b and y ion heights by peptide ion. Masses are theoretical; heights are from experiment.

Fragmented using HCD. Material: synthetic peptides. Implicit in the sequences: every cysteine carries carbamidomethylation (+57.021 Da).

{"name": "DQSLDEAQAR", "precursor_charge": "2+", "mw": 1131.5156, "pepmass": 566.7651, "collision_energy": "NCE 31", "ions": [[175.119,8,"y1"],[244.093,51,"b2"],[331.125,16,"b3"],[374.215,12,"y3"],[445.252,17,"y4"],[574.294,22,"y5"],[689.321,64,"y6"],[802.405,34,"y7"],[889.437,100,"y8"]]}

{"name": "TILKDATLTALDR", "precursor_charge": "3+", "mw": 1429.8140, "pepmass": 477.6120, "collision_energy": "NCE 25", "ions": [[175.119,10,"y1"],[202.119,1,"y3++"],[215.139,30,"b2"],[237.637,4,"y4++"],[288.161,21,"y5++"],[290.146,10,"y2"],[328.223,2,"b3"],[344.703,3,"y6++"],[372.219,3,"b7++"],[403.230,52,"y3"],[428.761,1,"b8++"],[474.267,71,"y4"],[479.284,5,"b9++"],[552.306,5,"y10++"],[571.345,2,"b5"],[575.315,100,"y5"],[608.848,52,"y11++"],[642.382,16,"b6"],[665.390,1,"y12++"],[688.399,15,"y6"],[743.430,43,"b7"],[789.446,4,"y7"],[856.514,18,"b8"],[860.484,4,"y8"],[975.511,11,"y9"],[1028.599,1,"b10"]]}

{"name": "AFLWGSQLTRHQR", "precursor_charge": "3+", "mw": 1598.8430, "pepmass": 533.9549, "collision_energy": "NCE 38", "ions": [[175.119,17,"y1"],[219.113,33,"b2"],[303.178,5,"y2"],[332.197,3,"b3"],[349.196,1,"y5++"],[405.738,1,"y6++"],[440.236,8,"y3"],[469.768,2,"y7++"],[513.284,6,"y8++"],[518.276,1,"b4"],[541.794,69,"y9++"],[634.834,100,"y10++"],[662.330,1,"b6"],[691.376,52,"y11++"],[697.385,1,"y5"],[764.910,4,"y12++"],[810.469,1,"y6"],[1082.581,1,"y9"]]}

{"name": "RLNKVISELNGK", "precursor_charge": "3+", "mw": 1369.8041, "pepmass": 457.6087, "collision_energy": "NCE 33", "ions": [[147.113,20,"y1"],[204.134,24,"y2"],[256.669,3,"b4++"],[270.192,10,"b2"],[306.203,47,"b5++"],[318.177,31,"y3"],[362.745,7,"b6++"],[384.235,22,"b3"],[406.261,1,"b7++"],[431.261,22,"y4"],[470.782,2,"b8++"],[512.330,100,"b4"],[527.324,2,"b9++"],[560.304,13,"y5"],[611.399,29,"b5"],[612.857,1,"b11++"],[647.336,66,"y6"],[724.483,4,"b6"],[760.420,38,"y7"],[859.488,4,"y8"],[940.557,3,"b8"]]}

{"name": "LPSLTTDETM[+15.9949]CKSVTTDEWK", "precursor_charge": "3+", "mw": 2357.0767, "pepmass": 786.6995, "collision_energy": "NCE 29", "ions": [[147.113,52,"y1"],[211.144,49,"b2"],[298.176,59,"b3"],[333.192,79,"y2"],[411.260,17,"b4"],[462.235,27,"y3"],[512.308,13,"b5"],[577.262,16,"y4"],[678.309,22,"y5"],[697.321,8,"b12++"],[751.337,27,"y12++"],[779.357,41,"y6"],[815.858,33,"y13++"],[873.371,28,"y14++"],[878.425,26,"y7"],[923.895,49,"y15++"],[948.932,9,"b17++"],[958.473,11,"b9"],[965.457,61,"y8"],[974.419,87,"y16++"],[1013.453,45,"b18++"],[1030.961,31,"y17++"],[1074.477,100,"y18++"],[1123.004,19,"y19++"],[1253.583,12,"y10"]]}

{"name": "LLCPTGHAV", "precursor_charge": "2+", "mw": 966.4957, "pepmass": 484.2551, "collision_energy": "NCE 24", "ions": [[118.086,1,"y1"],[189.123,2,"y2"],[227.175,33,"b2"],[291.156,2,"y6++"],[326.182,2,"y3"],[371.171,99,"y7++"],[383.204,4,"y4"],[387.206,42,"b3"],[390.197,2,"b7++"],[425.716,3,"b8++"],[427.713,7,"y8++"],[484.251,36,"y5"],[484.259,36,"b4"],[581.304,100,"y6"],[585.307,1,"b5"],[741.335,74,"y7"],[779.387,1,"b7"],[850.424,1,"b8"],[854.419,5,"y8"]]}